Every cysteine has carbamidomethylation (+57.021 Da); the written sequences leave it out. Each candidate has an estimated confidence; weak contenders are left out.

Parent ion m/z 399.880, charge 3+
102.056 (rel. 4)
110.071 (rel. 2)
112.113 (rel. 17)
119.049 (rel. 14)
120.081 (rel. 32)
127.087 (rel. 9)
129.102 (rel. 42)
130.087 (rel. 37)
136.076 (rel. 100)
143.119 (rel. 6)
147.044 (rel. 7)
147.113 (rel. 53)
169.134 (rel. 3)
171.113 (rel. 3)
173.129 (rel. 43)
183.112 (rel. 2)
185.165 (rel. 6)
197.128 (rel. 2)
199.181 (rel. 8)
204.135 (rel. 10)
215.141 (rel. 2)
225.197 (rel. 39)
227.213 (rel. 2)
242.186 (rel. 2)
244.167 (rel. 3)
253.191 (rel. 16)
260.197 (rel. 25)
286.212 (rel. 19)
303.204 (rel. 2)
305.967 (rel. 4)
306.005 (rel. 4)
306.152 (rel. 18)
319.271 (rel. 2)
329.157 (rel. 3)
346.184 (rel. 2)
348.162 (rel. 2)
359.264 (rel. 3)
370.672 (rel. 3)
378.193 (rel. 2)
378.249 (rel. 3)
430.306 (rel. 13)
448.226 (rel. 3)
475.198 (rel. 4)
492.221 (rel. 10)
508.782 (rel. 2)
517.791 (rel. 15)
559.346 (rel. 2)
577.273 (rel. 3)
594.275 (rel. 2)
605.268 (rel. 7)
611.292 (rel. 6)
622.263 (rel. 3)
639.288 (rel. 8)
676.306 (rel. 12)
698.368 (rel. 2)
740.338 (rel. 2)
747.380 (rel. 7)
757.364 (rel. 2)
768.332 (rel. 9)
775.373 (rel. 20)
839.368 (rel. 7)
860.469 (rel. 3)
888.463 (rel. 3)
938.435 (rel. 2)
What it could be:
1) YGRDFEAVIK - 0.99
Modifications: none
Formula: C55H84N14O16
Theoretical neutral mass: 1196.6190 Da
Bonds covered: 7 of 9
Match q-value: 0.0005
Protein: DNA helicase RecQ (recQ, Q186Q8)
Residues: 582-591
Precursor neutral mass: 1196.618 Da
Residues the ladder does not order: G2-D4
Fragment matches: 102.056 = immonium E, 120.081 = immonium F, 129.102 = y(1)-H2O, 130.087 = y(1)-NH3, 136.076 = immonium Y, 143.119 = int. AV-CO, 147.113 = y(1), 171.113 = int. AV, 242.186 = y(2)-H2O, 260.197 = y(2), 329.157 = int. GRD, 359.264 = y(3), 430.306 = y(4), 475.198 = b(4)-NH3, 492.221 = b(4), 508.782 = y(9)-H2O^2, 517.791 = y(9)^2, 559.346 = y(5), 611.292 = a(5), 622.263 = b(5)-NH3, 639.288 = b(5), 740.338 = a(6), 768.332 = b(6), 839.368 = b(7), 938.435 = b(8)

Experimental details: The biological material was derived from Clostridioides difficile 630. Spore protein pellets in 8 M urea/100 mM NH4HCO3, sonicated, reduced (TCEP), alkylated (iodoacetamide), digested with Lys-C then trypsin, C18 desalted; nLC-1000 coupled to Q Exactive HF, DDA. Experimental condition: strain: 630; material: spores; extract: total spore proteins, urea 8 M. Protease used: trypsin. Fragmentation by HCD; spectra measured on Q Exactive HF.